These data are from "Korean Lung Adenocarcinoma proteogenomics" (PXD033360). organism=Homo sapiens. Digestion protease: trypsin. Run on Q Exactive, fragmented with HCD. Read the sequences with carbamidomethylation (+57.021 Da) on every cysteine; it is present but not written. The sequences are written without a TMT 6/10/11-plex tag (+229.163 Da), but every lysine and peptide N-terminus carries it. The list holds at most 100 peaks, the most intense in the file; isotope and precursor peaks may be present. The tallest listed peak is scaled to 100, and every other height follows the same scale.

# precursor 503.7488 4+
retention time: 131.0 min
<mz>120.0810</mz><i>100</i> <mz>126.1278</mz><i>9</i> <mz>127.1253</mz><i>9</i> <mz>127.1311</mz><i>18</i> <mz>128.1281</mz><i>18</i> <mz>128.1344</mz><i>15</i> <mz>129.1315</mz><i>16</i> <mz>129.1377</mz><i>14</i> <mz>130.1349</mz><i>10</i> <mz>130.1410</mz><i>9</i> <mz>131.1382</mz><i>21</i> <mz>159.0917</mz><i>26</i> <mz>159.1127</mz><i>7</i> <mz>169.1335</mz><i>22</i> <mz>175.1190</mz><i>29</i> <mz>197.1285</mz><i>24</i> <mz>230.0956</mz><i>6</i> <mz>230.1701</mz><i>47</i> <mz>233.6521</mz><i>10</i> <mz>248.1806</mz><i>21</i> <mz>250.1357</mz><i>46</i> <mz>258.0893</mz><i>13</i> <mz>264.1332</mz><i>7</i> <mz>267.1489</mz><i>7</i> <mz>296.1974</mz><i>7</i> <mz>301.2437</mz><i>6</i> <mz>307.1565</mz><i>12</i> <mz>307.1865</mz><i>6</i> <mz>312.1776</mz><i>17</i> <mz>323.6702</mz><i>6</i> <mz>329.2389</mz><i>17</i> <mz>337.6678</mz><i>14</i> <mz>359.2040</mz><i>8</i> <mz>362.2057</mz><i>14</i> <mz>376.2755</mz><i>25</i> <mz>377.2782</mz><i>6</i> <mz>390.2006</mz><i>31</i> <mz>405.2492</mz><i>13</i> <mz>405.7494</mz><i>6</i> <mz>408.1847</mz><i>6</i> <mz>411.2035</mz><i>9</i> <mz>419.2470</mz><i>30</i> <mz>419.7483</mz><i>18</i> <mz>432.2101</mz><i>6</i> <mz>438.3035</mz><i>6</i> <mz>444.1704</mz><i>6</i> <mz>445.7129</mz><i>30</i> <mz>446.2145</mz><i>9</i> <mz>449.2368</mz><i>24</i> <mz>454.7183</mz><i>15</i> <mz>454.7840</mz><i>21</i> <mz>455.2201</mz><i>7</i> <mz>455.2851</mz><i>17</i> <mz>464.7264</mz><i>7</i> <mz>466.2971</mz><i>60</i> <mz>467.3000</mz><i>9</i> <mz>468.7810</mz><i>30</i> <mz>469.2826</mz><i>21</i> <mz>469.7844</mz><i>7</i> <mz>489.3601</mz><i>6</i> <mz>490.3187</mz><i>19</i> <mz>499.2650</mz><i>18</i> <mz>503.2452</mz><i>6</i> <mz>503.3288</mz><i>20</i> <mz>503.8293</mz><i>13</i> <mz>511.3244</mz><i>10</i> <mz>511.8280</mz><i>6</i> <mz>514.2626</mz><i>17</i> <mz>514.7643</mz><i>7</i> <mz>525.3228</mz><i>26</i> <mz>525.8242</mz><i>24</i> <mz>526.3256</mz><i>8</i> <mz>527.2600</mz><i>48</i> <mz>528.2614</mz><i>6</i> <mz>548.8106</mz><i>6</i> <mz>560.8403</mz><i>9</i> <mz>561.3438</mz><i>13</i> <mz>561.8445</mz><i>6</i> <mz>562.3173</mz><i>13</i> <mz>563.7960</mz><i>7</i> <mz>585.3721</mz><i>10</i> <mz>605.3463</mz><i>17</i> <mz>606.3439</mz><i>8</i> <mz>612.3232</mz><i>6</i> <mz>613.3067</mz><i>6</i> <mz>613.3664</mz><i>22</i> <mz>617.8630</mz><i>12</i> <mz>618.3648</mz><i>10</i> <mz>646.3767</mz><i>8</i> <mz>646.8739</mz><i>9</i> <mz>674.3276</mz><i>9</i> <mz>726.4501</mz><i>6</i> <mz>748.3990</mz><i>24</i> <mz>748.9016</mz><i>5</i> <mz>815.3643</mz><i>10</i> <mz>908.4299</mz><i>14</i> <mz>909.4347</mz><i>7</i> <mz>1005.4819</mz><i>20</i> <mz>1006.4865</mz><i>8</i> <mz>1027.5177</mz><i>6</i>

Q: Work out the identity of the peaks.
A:
- y1, 175.1190
- y2, 312.1776
- y3, 449.2368
- y4, 562.3173
- y5, 748.3990
- y5+++, 250.1357
- y7, 1005.4819
- b1, 390.2006
- b2, 527.2600
- b2++, 264.1332
- b3, 674.3276
- b3++, 337.6678
- b4++, 411.2035
- b5, 908.4299
- b5++, 454.7183
- y3-NH3, 432.2101
- b5-H2O++, 445.7129
- a1, 362.2057
- a2, 499.2650
- prec++, 1006.4865
- VP-CO internal, 169.1335
- VP internal, 197.1285
- PC-CO internal, 230.0956
- PC internal, 258.0893
- PCW internal, 444.1704
- F immonium, 120.0810
- W immonium, 159.0917
- intact tag, 230.1701
- tag reporter, 126.1278
- tag reporter, 127.1253
- tag reporter, 127.1311
- tag reporter, 128.1281
- tag reporter, 128.1344
- tag reporter, 129.1315
- tag reporter, 129.1377
- tag reporter, 130.1349
- tag reporter, 130.1410
- tag reporter, 131.1382
- b5-H2O++ 13C, 446.2145
- b5++ 13C, 455.2201
- b2 13C, 528.2614
- b5 13C, 909.4347

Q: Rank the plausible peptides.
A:
1. CHFFSVPCWLHHR - confident

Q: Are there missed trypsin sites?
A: None.

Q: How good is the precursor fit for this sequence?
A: Error in ppm: 0.0 (calculated m/z 503.7488).

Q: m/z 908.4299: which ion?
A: Identity of m/z 908.4299: b5 - the first 5 residues (CHFFS), charge 1+.

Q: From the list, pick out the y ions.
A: y1, y2, y3, y4, y5 and y7.